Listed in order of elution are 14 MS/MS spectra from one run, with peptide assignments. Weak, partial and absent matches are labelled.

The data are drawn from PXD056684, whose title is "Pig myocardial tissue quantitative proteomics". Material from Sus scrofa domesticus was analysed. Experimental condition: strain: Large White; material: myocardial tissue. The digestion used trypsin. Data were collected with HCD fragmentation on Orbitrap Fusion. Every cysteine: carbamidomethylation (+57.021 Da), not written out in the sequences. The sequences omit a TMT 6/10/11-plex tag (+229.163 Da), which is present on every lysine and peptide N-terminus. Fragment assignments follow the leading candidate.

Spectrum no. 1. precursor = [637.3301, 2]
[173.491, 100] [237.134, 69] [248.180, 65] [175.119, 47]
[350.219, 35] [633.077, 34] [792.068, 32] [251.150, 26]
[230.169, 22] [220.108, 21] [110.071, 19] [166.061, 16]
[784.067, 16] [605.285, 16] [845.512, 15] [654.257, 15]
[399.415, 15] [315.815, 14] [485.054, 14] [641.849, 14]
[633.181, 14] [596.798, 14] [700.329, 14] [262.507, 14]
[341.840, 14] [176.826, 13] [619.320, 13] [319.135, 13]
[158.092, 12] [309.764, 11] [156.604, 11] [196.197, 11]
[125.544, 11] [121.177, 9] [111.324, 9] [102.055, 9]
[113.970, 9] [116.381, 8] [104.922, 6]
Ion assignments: no assignments
Suggested sequence: unidentified

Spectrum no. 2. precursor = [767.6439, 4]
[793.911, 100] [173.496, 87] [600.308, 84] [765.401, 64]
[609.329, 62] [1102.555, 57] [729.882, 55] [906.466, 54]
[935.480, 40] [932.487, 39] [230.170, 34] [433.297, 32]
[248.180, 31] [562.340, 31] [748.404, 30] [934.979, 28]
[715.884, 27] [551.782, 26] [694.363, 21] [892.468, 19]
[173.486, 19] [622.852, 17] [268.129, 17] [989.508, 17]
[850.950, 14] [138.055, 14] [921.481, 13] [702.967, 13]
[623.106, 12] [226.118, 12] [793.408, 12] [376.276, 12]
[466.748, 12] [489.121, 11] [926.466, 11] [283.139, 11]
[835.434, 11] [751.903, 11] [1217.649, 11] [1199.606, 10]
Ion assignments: no assignments
Suggested sequence: no peptide assigned

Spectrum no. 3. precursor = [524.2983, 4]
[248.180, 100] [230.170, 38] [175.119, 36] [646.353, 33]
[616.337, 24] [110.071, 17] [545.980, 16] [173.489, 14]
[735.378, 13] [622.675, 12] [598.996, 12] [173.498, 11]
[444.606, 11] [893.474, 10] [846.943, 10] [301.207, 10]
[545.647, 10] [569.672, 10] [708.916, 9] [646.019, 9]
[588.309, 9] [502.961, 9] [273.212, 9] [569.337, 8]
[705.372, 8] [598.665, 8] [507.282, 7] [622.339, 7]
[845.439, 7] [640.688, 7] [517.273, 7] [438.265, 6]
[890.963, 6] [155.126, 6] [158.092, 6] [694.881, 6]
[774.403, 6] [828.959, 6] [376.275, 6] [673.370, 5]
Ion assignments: no assignments
Suggested sequence: no confident match

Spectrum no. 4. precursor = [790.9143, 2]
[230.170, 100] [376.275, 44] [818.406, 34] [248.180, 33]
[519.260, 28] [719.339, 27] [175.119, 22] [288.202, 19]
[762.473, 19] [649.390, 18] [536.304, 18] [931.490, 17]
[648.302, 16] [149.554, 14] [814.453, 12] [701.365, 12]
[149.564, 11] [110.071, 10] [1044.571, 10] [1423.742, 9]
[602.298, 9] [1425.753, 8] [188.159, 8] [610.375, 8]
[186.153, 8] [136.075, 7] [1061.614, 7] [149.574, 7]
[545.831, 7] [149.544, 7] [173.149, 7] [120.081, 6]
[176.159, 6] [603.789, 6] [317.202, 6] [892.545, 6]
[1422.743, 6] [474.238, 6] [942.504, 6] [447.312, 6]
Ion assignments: no assignments
Suggested sequence: not identified

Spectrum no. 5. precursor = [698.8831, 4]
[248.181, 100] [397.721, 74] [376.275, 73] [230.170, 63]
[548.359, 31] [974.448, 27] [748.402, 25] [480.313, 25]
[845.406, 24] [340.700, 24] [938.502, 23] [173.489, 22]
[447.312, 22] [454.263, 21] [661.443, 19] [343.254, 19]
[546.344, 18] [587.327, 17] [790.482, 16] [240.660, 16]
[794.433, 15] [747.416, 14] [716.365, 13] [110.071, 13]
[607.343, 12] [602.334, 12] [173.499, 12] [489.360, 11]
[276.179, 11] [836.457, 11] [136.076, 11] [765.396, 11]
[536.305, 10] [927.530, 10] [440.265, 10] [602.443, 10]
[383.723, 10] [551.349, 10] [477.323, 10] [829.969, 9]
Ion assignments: no assignments
Suggested sequence: not identified

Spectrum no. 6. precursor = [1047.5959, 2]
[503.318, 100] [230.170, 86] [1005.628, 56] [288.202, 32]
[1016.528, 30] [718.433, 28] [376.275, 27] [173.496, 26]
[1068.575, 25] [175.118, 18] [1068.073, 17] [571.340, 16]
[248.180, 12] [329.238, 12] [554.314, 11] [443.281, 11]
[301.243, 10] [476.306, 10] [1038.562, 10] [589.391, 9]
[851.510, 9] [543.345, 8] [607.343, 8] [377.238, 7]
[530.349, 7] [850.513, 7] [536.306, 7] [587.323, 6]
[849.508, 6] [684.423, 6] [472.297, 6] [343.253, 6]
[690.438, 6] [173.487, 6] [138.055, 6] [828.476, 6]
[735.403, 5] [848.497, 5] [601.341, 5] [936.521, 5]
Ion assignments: no assignments
Suggested sequence: unidentified
Seems to contain ions of: VNQIGSVTESIQACK (2+, m/z 1046.58): 376.275 is y1, 443.281 is b2, 536.306 is y2, 571.340 is b3, 607.343 is y3, 684.423 is b4, 735.403 is y4, 828.476 is b6

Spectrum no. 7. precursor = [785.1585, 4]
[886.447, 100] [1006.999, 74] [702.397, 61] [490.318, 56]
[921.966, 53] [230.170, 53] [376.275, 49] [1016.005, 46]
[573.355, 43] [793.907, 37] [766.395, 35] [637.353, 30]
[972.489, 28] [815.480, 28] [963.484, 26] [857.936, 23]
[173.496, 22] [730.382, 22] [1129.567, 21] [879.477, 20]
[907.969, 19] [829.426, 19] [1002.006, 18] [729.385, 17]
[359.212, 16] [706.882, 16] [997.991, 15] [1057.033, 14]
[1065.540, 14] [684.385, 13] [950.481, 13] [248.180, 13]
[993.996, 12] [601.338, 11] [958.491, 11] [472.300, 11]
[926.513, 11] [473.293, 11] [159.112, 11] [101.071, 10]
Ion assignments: no assignments
Suggested sequence: unassigned
Seems to contain ions of: ELEEISERLEEAGGATSVQIEM(ox)NK (4+, m/z 784.91): 376.275 is y1, 472.300 is b2, 490.318 is y2, 601.338 is b3, 637.353 is y3, 730.382 is b4, 766.395 is y4, 879.477 is y5

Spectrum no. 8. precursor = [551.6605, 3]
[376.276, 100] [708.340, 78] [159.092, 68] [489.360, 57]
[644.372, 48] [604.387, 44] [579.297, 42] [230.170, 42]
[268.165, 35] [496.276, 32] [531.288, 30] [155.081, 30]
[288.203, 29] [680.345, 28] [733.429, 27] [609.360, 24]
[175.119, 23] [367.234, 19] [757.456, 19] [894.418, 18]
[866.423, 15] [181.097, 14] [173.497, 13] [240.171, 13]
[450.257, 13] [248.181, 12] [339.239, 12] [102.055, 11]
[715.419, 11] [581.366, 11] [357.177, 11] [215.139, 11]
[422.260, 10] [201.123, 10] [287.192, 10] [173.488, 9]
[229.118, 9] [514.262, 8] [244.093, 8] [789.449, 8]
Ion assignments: no assignments
Suggested sequence: no confident match
Seems to contain ions of: GYEEWLLNEIR (3+, m/z 550.96): 175.119 is y1, 288.203 is y2, 450.257 is b2, 531.288 is y4, 579.297 is b3, 644.372 is y5, 708.340 is b4, 757.456 is y6, 894.418 is b5

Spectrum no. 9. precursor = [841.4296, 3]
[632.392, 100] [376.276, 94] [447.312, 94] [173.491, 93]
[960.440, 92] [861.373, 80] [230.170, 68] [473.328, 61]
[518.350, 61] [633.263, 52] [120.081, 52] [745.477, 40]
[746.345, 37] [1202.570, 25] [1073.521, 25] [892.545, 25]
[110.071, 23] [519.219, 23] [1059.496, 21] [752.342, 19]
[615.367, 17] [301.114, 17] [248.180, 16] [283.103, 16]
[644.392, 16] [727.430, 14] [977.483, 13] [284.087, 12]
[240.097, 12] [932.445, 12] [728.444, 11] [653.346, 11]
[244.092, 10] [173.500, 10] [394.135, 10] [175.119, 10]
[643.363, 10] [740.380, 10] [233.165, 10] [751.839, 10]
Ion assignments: no assignments
Suggested sequence: none found

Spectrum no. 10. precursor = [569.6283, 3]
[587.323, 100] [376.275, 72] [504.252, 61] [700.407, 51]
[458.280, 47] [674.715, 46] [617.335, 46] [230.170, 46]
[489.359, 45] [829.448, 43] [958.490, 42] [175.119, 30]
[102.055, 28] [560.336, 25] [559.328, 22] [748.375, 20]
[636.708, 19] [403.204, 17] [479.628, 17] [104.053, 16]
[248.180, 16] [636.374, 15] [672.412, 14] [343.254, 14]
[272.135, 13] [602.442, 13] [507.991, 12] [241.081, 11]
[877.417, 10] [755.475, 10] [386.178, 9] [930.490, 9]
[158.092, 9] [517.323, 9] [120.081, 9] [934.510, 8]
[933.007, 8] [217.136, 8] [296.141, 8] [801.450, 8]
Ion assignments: no assignments
Suggested sequence: unassigned
Seems to contain ions of: IDELEEMLTNNR (3+, m/z 569.29): 175.119 is y1, 403.204 is y3, 458.280 is b2, 504.252 is y4, 587.323 is b3, 617.335 is y5, 700.407 is b4, 748.375 is y6, 829.448 is b5, 877.417 is y7, 958.490 is b6

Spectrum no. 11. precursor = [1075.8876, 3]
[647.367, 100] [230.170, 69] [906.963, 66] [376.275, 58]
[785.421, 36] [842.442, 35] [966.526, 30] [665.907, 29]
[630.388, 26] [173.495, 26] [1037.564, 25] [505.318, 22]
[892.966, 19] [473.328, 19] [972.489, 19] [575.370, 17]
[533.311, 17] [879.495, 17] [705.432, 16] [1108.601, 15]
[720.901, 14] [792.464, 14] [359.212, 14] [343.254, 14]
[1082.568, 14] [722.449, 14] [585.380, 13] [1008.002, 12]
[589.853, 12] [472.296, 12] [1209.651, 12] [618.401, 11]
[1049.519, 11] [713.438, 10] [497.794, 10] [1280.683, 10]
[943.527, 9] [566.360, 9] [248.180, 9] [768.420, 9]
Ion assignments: 376.275 is y1, 505.318 is y2, 343.254 is b1, 585.380 is b3, 966.526 is b6, 230.170 is intact tag
Suggested sequence: ILEHM(ox)PVSNQKPDTDEAEDPEK (70%)

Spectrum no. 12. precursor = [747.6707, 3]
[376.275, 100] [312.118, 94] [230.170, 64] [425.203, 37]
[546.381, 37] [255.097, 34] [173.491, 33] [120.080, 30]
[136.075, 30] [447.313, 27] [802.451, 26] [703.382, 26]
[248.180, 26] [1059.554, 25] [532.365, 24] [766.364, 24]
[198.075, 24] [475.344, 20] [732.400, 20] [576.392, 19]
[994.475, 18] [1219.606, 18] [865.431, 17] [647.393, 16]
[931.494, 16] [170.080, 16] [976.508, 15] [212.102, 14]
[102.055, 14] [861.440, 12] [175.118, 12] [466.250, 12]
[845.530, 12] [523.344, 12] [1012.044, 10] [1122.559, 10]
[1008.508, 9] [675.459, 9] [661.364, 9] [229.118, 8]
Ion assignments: no assignments
Suggested sequence: no reliable match

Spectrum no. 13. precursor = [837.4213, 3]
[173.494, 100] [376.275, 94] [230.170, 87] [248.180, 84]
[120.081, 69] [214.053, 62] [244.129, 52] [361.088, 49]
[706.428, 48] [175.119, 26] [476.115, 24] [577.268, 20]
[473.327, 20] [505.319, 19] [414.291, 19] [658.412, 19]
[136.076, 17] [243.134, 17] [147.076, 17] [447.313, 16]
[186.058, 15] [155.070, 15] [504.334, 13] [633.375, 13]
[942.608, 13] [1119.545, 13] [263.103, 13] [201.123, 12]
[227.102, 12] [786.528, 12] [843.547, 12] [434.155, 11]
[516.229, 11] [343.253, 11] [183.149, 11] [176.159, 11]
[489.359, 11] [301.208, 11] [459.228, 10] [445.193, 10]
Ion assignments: no assignments
Suggested sequence: not identified

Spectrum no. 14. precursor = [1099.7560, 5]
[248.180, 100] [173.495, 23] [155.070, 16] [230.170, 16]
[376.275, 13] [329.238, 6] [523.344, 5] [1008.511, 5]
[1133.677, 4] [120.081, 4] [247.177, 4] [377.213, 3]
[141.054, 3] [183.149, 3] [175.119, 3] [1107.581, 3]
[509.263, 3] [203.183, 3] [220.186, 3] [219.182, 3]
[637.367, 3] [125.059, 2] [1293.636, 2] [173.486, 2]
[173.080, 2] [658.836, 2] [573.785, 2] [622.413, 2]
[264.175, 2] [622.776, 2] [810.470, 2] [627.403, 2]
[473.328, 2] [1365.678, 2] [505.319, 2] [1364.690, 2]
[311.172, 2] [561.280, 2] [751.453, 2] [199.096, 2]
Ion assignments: no assignments
Suggested sequence: unidentified